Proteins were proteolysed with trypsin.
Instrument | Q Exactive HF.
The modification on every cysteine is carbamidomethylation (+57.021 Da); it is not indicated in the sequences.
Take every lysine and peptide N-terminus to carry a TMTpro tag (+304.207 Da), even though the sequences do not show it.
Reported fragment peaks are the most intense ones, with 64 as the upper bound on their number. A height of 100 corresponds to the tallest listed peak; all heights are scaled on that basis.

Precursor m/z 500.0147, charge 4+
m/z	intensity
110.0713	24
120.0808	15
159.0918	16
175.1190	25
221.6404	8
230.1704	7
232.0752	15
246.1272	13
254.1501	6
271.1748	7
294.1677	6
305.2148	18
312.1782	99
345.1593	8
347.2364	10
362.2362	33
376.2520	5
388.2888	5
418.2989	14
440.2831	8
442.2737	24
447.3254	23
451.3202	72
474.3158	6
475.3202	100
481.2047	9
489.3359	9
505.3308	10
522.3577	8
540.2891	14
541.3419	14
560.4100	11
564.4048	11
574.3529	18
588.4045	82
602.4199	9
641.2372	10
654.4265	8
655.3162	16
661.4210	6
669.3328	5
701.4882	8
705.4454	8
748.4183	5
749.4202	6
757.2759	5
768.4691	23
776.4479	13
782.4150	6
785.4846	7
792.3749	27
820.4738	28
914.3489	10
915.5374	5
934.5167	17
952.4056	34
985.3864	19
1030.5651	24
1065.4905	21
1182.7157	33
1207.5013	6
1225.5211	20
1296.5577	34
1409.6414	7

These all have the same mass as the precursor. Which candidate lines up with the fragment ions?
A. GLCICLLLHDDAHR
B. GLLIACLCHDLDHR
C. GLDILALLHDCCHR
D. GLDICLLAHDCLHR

Candidate B.

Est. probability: 0.99
Peak identities: 475.3202 = b2 | 312.1782 = y2 | 588.4045 = b3 | 1296.5577 = y10 | 952.4056 = y7 | 362.2362 = b1 | 792.3749 = y6 | 175.1190 = y1 | 110.0713 = imm(H) | 447.3254 = a2 | 1065.4905 = y8 | 1225.5211 = y9 | 305.2148 = cleaved tag | 655.3162 = y5 | 232.0752 = internal-AC | 540.2891 = y4 | 560.4100 = a3 | 481.2047 = internal-HDLD | 701.4882 = b4 | 345.1593 = internal-IAC | 1409.6414 = y11 | 1207.5013 = y9-18 | 294.1677 = y2-18